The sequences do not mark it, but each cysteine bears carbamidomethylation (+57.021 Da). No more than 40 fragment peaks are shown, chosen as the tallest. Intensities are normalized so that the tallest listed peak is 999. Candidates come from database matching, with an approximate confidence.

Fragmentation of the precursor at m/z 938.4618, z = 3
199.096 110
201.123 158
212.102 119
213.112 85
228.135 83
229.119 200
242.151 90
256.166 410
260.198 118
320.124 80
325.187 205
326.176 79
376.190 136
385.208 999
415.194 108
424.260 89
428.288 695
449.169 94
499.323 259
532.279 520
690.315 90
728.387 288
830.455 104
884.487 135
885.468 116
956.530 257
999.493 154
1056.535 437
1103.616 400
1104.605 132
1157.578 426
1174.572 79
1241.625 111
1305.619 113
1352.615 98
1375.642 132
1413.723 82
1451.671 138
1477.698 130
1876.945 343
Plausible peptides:
1. IVEFLQSYDEITAM(+15.99)TGDGVNDAPALK | 90%
Error: +5.6 ppm
Assignments:
199.096 110 none
201.123 158 none
212.102 119 none
213.112 85 none
228.135 83 none
229.119 200 none
242.151 90 none
256.166 410 none
260.198 118 y2+
320.124 80 none
325.187 205 none
326.176 79 none
376.190 136 none
385.208 999 none
415.194 108 none
424.260 89 none
428.288 695 y4+
449.169 94 none
499.323 259 y5+
532.279 520 none
690.315 90 none
728.387 288 y7+
830.455 104 none
884.487 135 y9+
885.468 116 none
956.530 257 none
999.493 154 y10+
1056.535 437 y11+
1103.616 400 none
1104.605 132 none
1157.578 426 y12+
1174.572 79 none
1241.625 111 none
1305.619 113 none
1352.615 98 none
1375.642 132 y14+
1413.723 82 none
1451.671 138 none
1477.698 130 none
1876.945 343 none

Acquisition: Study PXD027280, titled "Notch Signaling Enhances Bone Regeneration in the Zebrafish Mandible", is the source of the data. Biological source: Danio rerio. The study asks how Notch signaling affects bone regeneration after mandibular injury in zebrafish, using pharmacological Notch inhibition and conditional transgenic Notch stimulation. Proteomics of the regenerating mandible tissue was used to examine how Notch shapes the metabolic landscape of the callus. Peptides were produced with trypsin as the protease. Instrument = Q Exactive HF. Charge deconvolution was applied to those fragments whose charge was readable.